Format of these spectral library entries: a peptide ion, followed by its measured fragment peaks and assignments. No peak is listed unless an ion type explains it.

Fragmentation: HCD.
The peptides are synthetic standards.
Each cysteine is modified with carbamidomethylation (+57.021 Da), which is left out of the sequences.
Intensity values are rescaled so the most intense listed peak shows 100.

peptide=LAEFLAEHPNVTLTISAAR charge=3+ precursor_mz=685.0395
1142.650 [100] <y11>
157.133 [49] <a2>
185.128 [46] <b2>
110.071 [30] <Imm-H>
618.354 [21] <y6>
832.488 [17] <y8>
314.170 [16] <b3>
631.353 [14] <y12-H2O 2+>
338.145 [14] <internal AEH>
404.224 [13] <y4>
201.087 [12] <internal AE>
731.446 [12] <y7>
120.081 [11] <Imm-F>
267.108 [11] <internal EH>
175.118 [11] <y1>
517.308 [10] <y5>
277.117 [10] <internal EF>
1045.595 [10] <y10>
1279.713 [10] <y12>
249.123 [10] <internal EF-CO>
348.155 [10] <internal AEF>
640.358 [9] <y12 2+>
461.237 [8] <b4>
931.562 [8] <y9>
212.101 [7] <internal PN>
870.475 [7] <y16 2+>
796.936 [7] <y15 2+>
261.159 [7] <internal FL>
235.119 [6] <internal HP>
740.400 [6] <y14 2+>
233.165 [6] <internal FL-CO>
934.994 [6] <y17 2+>
390.201 [6] <internal EFL>
451.230 [6] <internal LAEH>
372.192 [5] <internal EFL-H2O>
311.170 [5] <internal PNV>
1125.637 [5] <y11-NH3>
320.133 [5] <internal AEH-H2O>
249.097 [5] <internal EH-H2O>
571.831 [5] <y11 2+>
173.091 [4] <internal AE-CO>
1408.756 [4] <y13>
1124.645 [4] <y11-H2O>
970.509 [4] <y18 2+>
926.492 [4] <y17-NH3 2+>
317.192 [4] <y3>
332.196 [4] <internal FLA>
1028.567 [3] <y10-NH3>
102.055 [3] <Imm-E>
Match probability: 99%

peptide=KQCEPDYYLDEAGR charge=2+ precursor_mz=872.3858
1198.536 [100] <y10>
1487.610 [45] <y12>
986.455 [32] <y8>
432.219 [28] <y4>
1327.579 [16] <y11>
240.134 [16] <b2-NH3>
823.392 [15] <y7>
239.149 [14] <b2-H2O>
547.246 [12] <y5>
303.175 [12] <y3>
546.232 [12] <b4>
660.330 [12] <y6>
1615.658 [8] <y13>
289.095 [8] <internal QC>
257.160 [7] <b2>
417.192 [7] <b3>
418.137 [7] <internal QCE>
175.119 [6] <y1>
529.211 [6] <b4-NH3>
518.241 [6] <a4>
758.311 [6] <b6>
290.080 [6] <internal CE>
1312.552 [6] <b10>
863.375 [5] <p-H2O 2+>
528.224 [5] <b4-H2O>
101.070 [5] <Imm-Q>
272.069 [4] <internal CE-H2O>
1084.448 [4] <b8>
232.139 [4] <y2>
1469.601 [4] <y12-H2O>
327.132 [4] <internal YY>
1309.564 [3] <y11-H2O>
399.184 [3] <b3-H2O>
136.076 [3] <Imm-Y>
129.066 [3] <internal AG>
158.092 [3] <y1-NH3>
Match probability: 99%

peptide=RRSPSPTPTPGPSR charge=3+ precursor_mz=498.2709
492.271 [100] <p-H2O 3+>
490.766 [48] <b9 2+>
513.277 [48] <y5>
711.374 [41] <y7>
567.806 [28] <b11 2+>
659.849 [27] <b13 2+>
391.718 [27] <b7 2+>
668.844 [25] <y13 2+>
660.333 [23] <y13-NH3 2+>
292.667 [19] <b5 2+>
175.120 [17] <y1>
356.194 [14] <y7 2+>
257.143 [13] <y5 2+>
567.299 [13] <b5-NH3>
765.405 [12] <b7-NH3>
909.481 [12] <y9>
383.204 [11] <b7-NH3 2+>
199.108 [9] <internal PT>
482.259 [7] <b9-NH3 2+>
1093.551 [6] <y11>
158.092 [6] <y1-NH3>
614.325 [6] <y6>
496.254 [5] <y5-NH3>
650.848 [5] <b13-H2O 2+>
764.415 [5] <b7-H2O>
200.625 [4] <b3 2+>
651.340 [4] <b13-NH3 2+>
382.712 [4] <b7-H2O 2+>
Match probability: 99%

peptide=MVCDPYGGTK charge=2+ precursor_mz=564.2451
203.121 [100] <a2>
622.318 [77] <y6>
897.374 [66] <y8>
737.342 [19] <y7>
231.118 [17] <b2>
996.446 [14] <y9>
362.203 [12] <y4>
133.043 [12] <Imm-C(cam)>
104.053 [11] <Imm-M>
276.064 [10] <internal CD>
129.102 [9] <y1-H2O>
147.113 [7] <y1>
525.262 [6] <y5>
136.075 [5] <Imm-Y>
130.086 [5] <y1-NH3>
879.374 [4] <y8-H2O>
449.192 [4] <y8 2+>
260.104 [4] <internal VC>
604.309 [4] <y6-H2O>
248.069 [3] <internal CD-CO>
318.147 [3] <internal PYG>
391.146 [3] <b3>
Match probability: 99%

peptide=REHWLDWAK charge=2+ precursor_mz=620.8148
837.401 [100] <b6>
404.229 [92] <y3>
612.316 [80] <p-H2O 2+ 13C>
611.810 [54] <p-H2O 2+>
1094.518 [50] <b8>
547.759 [47] <b8 2+>
147.113 [36] <y1>
129.102 [32] <y1-H2O>
512.241 [23] <b7 2+>
1023.475 [23] <b7>
218.149 [20] <y2>
519.255 [16] <y4>
722.376 [14] <b5>
419.203 [14] <b6 2+>
609.288 [10] <b4>
423.210 [10] <b3>
286.150 [10] <b2>
955.482 [9] <y7>
159.092 [8] <Imm-W>
130.086 [6] <y1-NH3>
406.189 [5] <b3-NH3>
Match probability: 99%